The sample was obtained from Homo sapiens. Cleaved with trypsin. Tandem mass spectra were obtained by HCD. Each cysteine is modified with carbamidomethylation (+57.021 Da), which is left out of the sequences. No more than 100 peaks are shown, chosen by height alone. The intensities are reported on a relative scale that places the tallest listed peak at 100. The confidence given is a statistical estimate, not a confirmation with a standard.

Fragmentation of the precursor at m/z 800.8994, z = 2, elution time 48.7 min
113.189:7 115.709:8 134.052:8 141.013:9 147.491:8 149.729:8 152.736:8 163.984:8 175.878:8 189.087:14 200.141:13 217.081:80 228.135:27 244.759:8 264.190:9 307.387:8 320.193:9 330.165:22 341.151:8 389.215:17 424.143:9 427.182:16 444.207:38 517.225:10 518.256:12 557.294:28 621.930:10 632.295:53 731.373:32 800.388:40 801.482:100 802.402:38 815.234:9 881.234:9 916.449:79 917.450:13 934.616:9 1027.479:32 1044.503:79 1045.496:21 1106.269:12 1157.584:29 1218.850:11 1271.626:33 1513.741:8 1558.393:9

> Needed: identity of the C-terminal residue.
Lysine, K.

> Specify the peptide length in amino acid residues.
14 residues in total.

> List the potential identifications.
SELNIQNAVNENQK
Chance of being right: 99%

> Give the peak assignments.
189.087 a_2 | 200.141 internal LN-28 | 217.081 b_2 | 228.135 internal LN | 330.165 b_3 | 389.215 y_3 | 427.182 b_4-17 | 444.207 b_4 | 518.256 y_4 | 557.294 b_5 | 632.295 y_5 | 731.373 y_6 | 916.449 y_8 | 917.450 y_8+i | 1027.479 y_9-17 | 1044.503 y_9 | 1157.584 y_10 | 1271.626 y_11 | 1513.741 y_13

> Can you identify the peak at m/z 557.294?
The peak at m/z 557.294 is assigned to b_5, which represents the first 5 residues (SELNI), charge 1+.

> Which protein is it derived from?
Contactin-associated protein-like 4 (CNTNAP4, Q9C0A0), residues 1291 to 1304.

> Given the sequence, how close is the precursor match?
Calc. m/z 800.8999, error -0.6 ppm.

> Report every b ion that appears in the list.
b2, b3, b4 and b5.